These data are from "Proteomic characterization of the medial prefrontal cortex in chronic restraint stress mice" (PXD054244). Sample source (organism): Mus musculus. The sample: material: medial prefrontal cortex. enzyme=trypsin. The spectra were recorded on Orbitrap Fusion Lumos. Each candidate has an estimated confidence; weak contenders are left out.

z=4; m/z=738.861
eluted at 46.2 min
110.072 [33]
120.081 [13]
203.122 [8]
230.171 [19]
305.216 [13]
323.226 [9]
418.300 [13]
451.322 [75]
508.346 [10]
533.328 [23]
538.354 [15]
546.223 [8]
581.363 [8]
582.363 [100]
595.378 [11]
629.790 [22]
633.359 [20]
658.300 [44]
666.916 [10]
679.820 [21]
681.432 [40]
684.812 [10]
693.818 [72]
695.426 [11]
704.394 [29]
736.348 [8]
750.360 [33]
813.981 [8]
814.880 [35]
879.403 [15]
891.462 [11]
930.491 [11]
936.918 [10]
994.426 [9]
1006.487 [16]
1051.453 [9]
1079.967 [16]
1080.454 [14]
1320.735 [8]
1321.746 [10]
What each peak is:
| m/z | ion |
|---|---|
| 110.072 | immonium H |
| 305.216 | whole tag |
| 418.300 | b1 |
| 451.322 | y1 |
| 533.328 | b2 |
| 582.363 | y2 |
| 629.790 | b8^2 |
| 658.300 | b9^2 |
| 681.432 | y3 |
| 684.812 | b10-18^2 |
| 693.818 | b10^2 |
| 750.360 | b11^2 |
| 814.880 | b12^2 |
| 879.403 | b13^2 |
| 891.462 | b5 |
| 936.918 | b14^2 |
| 994.426 | b15^2 |
| 1006.487 | b6 |
| 1051.453 | b17^2 |
| 1079.967 | b18^2 |
Top candidate: [TMTpro]-LDWGDDHDGALEEDDGGGLVMK[TMTpro] (99%)
Mods: a TMTpro tag on the N-terminus and a TMTpro tag on K22; Intensity explained: 70%; Source protein: DmX-like protein 2 (Dmxl2, Q8BPN8)